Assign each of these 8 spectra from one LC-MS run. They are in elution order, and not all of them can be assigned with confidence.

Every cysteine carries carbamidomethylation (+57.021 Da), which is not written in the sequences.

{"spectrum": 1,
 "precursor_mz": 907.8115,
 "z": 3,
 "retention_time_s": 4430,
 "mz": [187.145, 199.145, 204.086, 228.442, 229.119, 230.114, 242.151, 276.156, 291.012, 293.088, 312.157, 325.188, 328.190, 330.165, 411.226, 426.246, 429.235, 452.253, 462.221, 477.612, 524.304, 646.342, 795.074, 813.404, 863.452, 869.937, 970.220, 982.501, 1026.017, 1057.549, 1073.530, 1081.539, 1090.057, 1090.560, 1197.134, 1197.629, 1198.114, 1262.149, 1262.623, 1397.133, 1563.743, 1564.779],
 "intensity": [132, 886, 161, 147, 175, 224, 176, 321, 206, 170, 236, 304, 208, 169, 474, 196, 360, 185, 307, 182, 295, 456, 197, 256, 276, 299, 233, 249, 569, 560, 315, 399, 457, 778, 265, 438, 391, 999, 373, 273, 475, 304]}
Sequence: VVETIQAQLLSTHDQPSVQALADEK with an M+1 precursor
ID confidence: more likely than not
Other contenders: VVETIQ(deam)AQLLSTHDQPSVQALADEK (less likely)
Protein match: Serine/threonine-protein kinase BRSK1 (Brsk1, Q5RJI5); Residues: 705-729
What each peak is for the first candidate: {"b2": 199.15, "VE internal": 229.12, "IQ internal": 242.15, "y2": 276.16, "VET-H2O internal": 312.16, "b3": 328.19, "VET internal": 330.17, "b4-H2O": 411.23, "b4": 429.24, "y4": 462.22, "b5-H2O": 524.30, "y6": 646.34, "y15 2+": 813.40, "y16 2+": 869.94, "y19 2+": 1026.02, "y10": 1057.55, "y20-NH3 2+": 1081.54, "y20 2+": 1090.06, "y20 2+ isotope": 1090.56, "y22 2+": 1197.13, "y22 2+ isotope": 1197.63}

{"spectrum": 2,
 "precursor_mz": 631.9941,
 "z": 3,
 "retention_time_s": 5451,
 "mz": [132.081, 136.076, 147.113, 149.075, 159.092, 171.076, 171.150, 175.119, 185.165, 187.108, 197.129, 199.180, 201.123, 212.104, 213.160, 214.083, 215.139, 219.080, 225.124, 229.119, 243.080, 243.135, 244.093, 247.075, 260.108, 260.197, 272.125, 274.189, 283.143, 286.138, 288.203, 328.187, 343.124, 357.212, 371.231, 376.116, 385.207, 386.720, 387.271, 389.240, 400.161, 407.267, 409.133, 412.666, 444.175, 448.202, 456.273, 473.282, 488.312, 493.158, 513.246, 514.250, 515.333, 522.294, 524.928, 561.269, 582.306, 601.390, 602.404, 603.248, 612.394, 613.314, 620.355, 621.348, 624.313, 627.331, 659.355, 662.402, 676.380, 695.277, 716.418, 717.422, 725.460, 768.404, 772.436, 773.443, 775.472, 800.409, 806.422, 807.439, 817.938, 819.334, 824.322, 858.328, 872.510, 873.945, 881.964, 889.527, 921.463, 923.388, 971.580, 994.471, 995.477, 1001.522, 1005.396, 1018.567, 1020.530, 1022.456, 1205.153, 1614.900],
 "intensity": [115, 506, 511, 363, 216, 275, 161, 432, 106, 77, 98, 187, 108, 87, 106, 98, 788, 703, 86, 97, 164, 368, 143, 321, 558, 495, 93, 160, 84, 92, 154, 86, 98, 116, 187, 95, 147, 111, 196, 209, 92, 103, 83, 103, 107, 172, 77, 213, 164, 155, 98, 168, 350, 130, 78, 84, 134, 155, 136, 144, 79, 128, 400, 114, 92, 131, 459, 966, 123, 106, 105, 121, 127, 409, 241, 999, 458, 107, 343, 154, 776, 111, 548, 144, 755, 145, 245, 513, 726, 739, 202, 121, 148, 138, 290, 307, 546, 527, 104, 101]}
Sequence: MQVNAEEVVVGDLVEIK and a sodium ion in place of a proton (+21.982 Da), position not fixed by the fragments
ID confidence: highly likely
Other contenders: none close
Protein match: Sodium/potassium-transporting ATPase subunit alpha-3 (Atp1a3, Q6PIC6); Residues: 168-184
What each peak is: {"y1": 147.11, "b2-NH3": 243.08, "b2": 260.11, "y2": 260.20, "VGD internal": 272.13, "GDL internal": 286.14, "EVV internal": 328.19, "y3-H2O": 371.23, "VGDL internal": 385.21, "y3": 389.24, "y4": 488.31, "y5": 601.39, "b6": 695.28, "y6": 716.42, "y14 2+": 768.40, "y7": 773.44, "y15 2+": 817.94, "b7": 824.32, "y8": 872.51, "y16 2+": 881.96, "b8": 923.39, "y9": 971.58, "a9": 994.47, "a9 isotope": 995.48, "b9": 1022.46}

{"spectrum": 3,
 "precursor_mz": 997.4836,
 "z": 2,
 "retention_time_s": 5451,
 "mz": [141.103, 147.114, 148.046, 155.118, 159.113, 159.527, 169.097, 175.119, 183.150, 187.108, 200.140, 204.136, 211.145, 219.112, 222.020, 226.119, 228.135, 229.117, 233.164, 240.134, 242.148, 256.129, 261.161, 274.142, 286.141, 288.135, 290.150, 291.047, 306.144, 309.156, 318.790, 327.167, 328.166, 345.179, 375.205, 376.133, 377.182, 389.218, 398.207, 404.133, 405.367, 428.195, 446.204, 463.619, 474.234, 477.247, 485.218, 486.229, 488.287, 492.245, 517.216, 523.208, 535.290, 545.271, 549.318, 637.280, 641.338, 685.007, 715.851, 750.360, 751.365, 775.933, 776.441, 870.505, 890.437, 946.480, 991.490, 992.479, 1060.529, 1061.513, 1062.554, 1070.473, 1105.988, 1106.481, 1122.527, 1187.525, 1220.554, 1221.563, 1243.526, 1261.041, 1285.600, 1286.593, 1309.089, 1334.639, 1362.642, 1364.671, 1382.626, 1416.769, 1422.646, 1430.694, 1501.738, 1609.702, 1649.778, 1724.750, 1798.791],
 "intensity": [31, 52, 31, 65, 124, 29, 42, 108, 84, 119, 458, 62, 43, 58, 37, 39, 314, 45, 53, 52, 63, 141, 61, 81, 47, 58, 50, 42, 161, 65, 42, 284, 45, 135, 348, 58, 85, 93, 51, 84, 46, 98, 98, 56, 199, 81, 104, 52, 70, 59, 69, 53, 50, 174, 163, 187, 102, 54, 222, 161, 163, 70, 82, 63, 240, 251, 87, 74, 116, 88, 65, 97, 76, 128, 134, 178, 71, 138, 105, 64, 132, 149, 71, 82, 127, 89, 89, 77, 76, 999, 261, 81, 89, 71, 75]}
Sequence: SVSAFAPICNPVLCSWGK with an M+1 precursor
ID confidence: highly likely
Other contenders: none close
PTMs: only the fixed ones; Matched intensity: 43%; Protein match: S-formylglutathione hydrolase (Esd, Q9R0P3); Residues: 168-185; Order not shown by the fragments: S1-V2, P7-I8, P11-V12, S15-W16
What each peak is: {"y1": 147.11, "a2": 159.11, "b2-H2O": 169.10, "b2": 187.11, "y2": 204.14, "b3-H2O": 256.13, "b3": 274.14, "SAF-H2O internal": 288.14, "AFA internal": 290.15, "SAF internal": 306.14, "b4-H2O": 327.17, "b4": 345.18, "SAFA internal": 377.18, "b5-H2O": 474.23, "y4": 477.25, "PICN internal": 485.22, "b5": 492.25, "b6-H2O": 545.27, "y5": 637.28, "y12 2+": 715.85, "y6": 750.36, "y13 2+": 751.37, "y8": 946.48, "y9": 1060.53, "y10": 1220.55, "y10 isotope": 1221.56, "y12": 1430.69, "y13": 1501.74}

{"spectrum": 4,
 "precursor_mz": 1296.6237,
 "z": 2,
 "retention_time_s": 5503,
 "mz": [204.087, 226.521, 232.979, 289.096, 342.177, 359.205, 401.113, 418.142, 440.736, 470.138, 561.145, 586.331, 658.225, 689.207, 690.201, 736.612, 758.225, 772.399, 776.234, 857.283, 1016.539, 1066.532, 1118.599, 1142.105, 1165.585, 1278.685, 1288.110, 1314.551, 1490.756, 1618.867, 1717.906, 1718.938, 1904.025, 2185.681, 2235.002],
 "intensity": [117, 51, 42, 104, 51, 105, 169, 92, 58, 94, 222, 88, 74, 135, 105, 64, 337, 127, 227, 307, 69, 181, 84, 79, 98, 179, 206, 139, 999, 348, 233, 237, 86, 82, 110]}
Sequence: CEQ(-nh3)CQSVVKPDIVFFGENLPSR
ID confidence: more likely than not
Other contenders: CEQCQ(-nh3)SVVKPDIVFFGENLPSR (less likely)
What each peak is for the first candidate: {"CQ internal": 289.10, "y3-NH3": 342.18, "y3": 359.21, "b3": 401.11, "b4": 561.15, "y5": 586.33, "b5": 689.21, "b6-H2O": 758.23, "y7": 772.40, "b6": 776.23, "b7-H2O": 857.28, "y18 2+": 1016.54, "y9": 1066.53, "y10": 1165.59, "y11": 1278.69, "precursor-NH3 2+": 1288.11, "b11": 1314.55, "y13": 1490.76, "y14": 1618.87, "y15": 1717.91, "y17": 1904.03}

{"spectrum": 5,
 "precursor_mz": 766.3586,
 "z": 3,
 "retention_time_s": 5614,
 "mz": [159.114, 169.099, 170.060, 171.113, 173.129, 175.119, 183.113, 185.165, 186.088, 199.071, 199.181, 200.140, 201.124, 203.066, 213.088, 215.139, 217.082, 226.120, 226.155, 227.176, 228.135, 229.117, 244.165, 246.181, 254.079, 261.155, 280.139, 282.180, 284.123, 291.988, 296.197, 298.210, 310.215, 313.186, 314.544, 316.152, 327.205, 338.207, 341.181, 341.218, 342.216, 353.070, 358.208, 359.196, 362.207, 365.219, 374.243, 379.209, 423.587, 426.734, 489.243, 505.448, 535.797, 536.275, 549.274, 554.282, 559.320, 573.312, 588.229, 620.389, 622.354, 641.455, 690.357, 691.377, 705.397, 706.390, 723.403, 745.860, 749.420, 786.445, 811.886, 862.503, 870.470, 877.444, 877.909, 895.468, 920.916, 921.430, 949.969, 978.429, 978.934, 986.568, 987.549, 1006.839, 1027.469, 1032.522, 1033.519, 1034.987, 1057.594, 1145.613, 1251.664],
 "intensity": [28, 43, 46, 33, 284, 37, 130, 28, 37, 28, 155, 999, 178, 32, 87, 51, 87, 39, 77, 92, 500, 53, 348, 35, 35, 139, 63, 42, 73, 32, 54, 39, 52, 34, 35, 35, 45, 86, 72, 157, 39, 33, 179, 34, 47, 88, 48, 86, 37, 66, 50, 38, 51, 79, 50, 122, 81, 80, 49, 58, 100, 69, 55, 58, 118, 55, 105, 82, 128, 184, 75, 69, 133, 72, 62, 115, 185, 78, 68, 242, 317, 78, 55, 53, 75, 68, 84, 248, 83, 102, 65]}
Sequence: NLIDSMDQEAFHGFSFVNPK with an M+1 precursor
ID confidence: highly likely
Other contenders: none close
PTMs: none; Matched intensity: 43%; Protein match: Protein kinase C delta type (Prkcd, P28867); Residues: 648-667; Order not shown by the fragments: N1-L2, S5-M6, D7-F11, G13-F14, S15-V17, P19-K20
What each peak is: {"a2": 200.14, "y2-H2O": 226.16, "b2": 228.14, "y2": 244.17, "IDS internal": 316.15, "y3-NH3": 341.18, "b3": 341.22, "y3": 358.21, "y6": 691.38, "y13-NH3 2+": 745.86, "y14 2+": 811.89, "y8-H2O": 877.44, "y8": 895.47, "y16 2+": 920.92, "y17 2+": 978.43, "y17 2+ isotope": 978.93, "y9": 1032.52, "y9 isotope": 1033.52, "y18 2+": 1034.99}

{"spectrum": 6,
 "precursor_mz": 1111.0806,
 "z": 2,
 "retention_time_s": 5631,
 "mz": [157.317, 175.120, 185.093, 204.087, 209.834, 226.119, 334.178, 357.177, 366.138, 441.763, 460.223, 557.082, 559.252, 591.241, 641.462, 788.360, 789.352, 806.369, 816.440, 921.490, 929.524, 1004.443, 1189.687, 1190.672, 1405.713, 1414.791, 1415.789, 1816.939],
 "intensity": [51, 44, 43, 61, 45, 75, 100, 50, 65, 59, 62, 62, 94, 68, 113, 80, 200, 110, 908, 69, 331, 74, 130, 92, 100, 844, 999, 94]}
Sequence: LGYAGNTEPQFIIPSCIAIR with an M+1 precursor
ID confidence: about even
Other contenders: LGYAGNTEPQ(deam)FIIPSCIAIR (less likely); LGYAGN(deam)TEPQFIIPSCIAIR (less likely)
Protein match: Actin-related protein 3B (Actr3b, Q641P0); Residues: 19-38
What each peak is for the first candidate: {"y1": 175.12, "PS internal": 185.09, "PQ internal": 226.12, "b3": 334.18, "b6-NH3": 559.25, "b8-H2O": 788.36, "b8-NH3": 789.35, "b8": 806.37, "y7": 816.44, "y8": 929.52, "y10": 1189.69, "y12": 1414.79, "y12 isotope": 1415.79}

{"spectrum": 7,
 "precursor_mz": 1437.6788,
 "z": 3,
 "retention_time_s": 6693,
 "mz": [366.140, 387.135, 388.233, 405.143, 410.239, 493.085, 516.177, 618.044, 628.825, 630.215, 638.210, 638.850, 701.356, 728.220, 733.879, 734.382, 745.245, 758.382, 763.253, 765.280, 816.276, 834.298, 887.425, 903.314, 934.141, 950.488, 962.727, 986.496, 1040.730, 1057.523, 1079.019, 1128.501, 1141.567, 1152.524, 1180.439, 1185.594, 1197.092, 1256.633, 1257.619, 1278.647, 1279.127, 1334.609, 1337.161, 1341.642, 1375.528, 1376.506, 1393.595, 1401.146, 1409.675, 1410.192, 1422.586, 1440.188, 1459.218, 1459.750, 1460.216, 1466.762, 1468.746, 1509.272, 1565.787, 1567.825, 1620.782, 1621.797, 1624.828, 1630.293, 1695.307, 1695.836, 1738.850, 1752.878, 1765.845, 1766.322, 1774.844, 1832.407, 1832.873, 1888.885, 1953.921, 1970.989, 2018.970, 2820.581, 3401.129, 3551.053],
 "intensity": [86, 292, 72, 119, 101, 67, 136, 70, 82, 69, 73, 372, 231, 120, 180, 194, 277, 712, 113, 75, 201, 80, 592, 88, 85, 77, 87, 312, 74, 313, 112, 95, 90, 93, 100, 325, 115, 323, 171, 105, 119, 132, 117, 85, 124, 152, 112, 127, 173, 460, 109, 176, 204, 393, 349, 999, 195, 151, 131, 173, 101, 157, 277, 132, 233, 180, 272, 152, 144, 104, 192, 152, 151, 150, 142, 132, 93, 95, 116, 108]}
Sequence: EM(ox)QENDASMQNVVFDYLHATAFQGTPLAQAVEGPSENVR with an M+1 precursor
ID confidence: highly likely
Other contenders: none close
PTMs: oxidation on M2; Matched intensity: 60%; Protein match: Cytochrome b-c1 complex subunit 1, mitochondrial (Uqcrc1, Q9CZ13); Residues: 171-209; Order not shown by the fragments: E1-Q3, N5-D6, M9-Q10, N11-V12, F14-D15, L17-T20, P26-L27, P34-E36, N37-R39
What each peak is: {"b3-H2O": 387.14, "y3": 388.23, "b3": 405.14, "PLAQ internal": 410.24, "b4-H2O": 516.18, "y12 2+": 628.83, "b5-H2O": 630.22, "y6": 701.36, "y14 2+": 733.88, "y14 2+ isotope": 734.38, "b6-H2O": 745.25, "y7": 758.38, "b6": 763.25, "b7-H2O": 816.28, "b7": 834.30, "y8": 887.43, "b8-H2O": 903.31, "y18 2+": 950.49, "y9": 986.50, "y10": 1057.52, "b10": 1180.44, "y11": 1185.59, "y23 2+": 1197.09, "y12": 1256.63, "y24 2+": 1278.65, "b12-H2O": 1375.53, "b12-NH3": 1376.51, "y26 2+": 1409.68, "y27 2+": 1459.22, "y14": 1466.76, "y29 2+": 1565.79, "y15": 1567.83, "y30-H2O 2+": 1620.78, "y16": 1624.83, "y31 2+": 1695.31, "y32 2+": 1738.85, "y17": 1752.88, "y33-NH3 2+": 1765.85, "y35 2+": 1888.89, "y19": 1970.99}

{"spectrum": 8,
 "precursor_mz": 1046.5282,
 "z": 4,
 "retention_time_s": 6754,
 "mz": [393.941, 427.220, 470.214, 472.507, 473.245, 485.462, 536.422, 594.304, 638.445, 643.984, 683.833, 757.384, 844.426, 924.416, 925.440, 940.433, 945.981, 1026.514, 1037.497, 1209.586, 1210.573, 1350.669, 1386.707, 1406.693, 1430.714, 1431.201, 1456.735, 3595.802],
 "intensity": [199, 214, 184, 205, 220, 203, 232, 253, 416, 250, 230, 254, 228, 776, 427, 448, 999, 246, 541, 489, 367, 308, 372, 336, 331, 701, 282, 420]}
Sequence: AALPSHVVTM(ox)LDN(deam)FPTNLHPMSQLSAAITALNSESNFAR
ID confidence: less likely
Other contenders: AALPSHVVTMLDN(deam)FPTNLHPM(ox)SQLSAAITALNSESNFAR (less likely)
What each peak is for the first candidate: {"y5": 594.30, "b13 2+": 683.83, "b14 2+": 757.38, "y8": 924.42, "y9": 1037.50, "y11": 1209.59, "b27 2+": 1431.20}

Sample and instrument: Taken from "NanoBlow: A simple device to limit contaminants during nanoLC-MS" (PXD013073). Sample source (organism): Mus musculus. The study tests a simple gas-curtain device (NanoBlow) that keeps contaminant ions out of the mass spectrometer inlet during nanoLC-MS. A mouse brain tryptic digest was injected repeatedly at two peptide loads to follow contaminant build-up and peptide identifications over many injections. Sample details: material: brain tryptic digest; dose: 100 ng peptide injected. The peptides come from proteins digested with trypsin. The mass spectrometer used was Q Exactive, with HCD as the fragmentation method.